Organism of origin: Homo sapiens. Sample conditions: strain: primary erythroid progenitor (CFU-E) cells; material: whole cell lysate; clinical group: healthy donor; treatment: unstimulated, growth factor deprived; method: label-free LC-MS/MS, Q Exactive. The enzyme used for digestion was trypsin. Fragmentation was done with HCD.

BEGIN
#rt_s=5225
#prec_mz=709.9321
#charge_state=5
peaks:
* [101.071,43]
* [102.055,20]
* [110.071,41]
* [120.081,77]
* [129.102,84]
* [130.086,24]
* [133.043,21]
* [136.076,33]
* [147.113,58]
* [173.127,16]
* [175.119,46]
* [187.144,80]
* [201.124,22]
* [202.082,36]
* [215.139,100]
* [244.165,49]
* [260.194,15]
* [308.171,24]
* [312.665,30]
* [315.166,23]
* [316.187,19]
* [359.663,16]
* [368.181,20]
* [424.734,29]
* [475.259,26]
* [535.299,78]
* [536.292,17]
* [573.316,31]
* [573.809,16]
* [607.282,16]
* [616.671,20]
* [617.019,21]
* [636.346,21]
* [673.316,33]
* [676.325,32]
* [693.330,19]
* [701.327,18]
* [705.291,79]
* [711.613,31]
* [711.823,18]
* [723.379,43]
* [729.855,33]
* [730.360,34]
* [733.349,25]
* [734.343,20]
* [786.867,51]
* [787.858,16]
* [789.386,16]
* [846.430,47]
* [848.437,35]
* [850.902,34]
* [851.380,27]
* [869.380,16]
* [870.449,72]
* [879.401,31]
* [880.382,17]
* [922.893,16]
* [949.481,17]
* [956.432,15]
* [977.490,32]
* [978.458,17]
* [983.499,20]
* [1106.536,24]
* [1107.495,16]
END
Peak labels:
y(1) +K 147.113
y(2) +P 244.165
y(5) +PGH 535.299
y(6) +T 636.346
y(7) +S 723.379
y(8) +F 870.449
y(17)++ 879.401
b(3) +LGH 308.171
b(8)++ 368.181
b(14)++ 673.316
b(15)++ +L 729.855
b(17)++ +NQ 850.902
y(1)-H2O 129.102
y(1)-NH3 130.086
b(8)-NH3++ 359.663
b(21)-NH3++ 978.458
int. SGG 202.082
immonium Q 101.071
immonium E 102.055
immonium H 110.071
immonium F 120.081
immonium C(cam) 133.043
b(15)++ isotope 730.360
Candidates, best first:
- LGHAGGNQSDASHLLNQSGGAGEDC(cam)QIFSTPGHPK picked at isotope +1 [probable]
Mods: carbamidomethylation on C25; Calculated monoisotopic mass: 3543.6186 Da; Bond coverage: 12 of 34; Species: Homo sapiens; Precursor neutral mass: 3544.624 Da (M+1 peak)